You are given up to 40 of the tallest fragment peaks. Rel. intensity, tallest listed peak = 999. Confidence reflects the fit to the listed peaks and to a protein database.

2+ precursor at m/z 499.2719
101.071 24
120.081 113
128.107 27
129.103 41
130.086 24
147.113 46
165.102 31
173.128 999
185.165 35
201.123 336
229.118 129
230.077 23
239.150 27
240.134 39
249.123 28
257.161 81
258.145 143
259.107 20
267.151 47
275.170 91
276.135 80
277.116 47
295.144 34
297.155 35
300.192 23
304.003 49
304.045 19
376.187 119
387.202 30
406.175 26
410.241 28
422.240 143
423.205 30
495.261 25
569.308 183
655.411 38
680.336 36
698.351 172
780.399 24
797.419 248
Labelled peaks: 147.113: y1; 275.170: y2; 422.240: y3; 569.308: y4; 698.351: y5; 797.419: y6; 201.123: b2; 300.192: b3; 129.103: y1-H2O; 130.086: y1-NH3; 257.161: y2-H2O; 258.145: y2-NH3; 680.336: y5-H2O; 780.399: y6-NH3; 173.128: a2; 229.118: internal-VE; 267.151: internal-FF-CO; 276.135: internal-FQ; 295.144: internal-FF; 376.187: internal-VEF; 423.205: internal-FFQ; 101.071: immonium Q; 120.081: immonium F
Candidate sequences:
- SLVEFFQK (70%)
- SIVEFFQK (30%)

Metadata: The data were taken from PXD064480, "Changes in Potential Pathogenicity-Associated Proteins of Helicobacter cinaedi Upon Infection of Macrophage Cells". The sample is from Helicobacter cinaedi CCUG 18818 = ATCC BAA-847. The sample: strain: ATCC BAA-847. The proteins underwent trypsin digestion. Measurements were performed with Q Exactive HF as the instrument.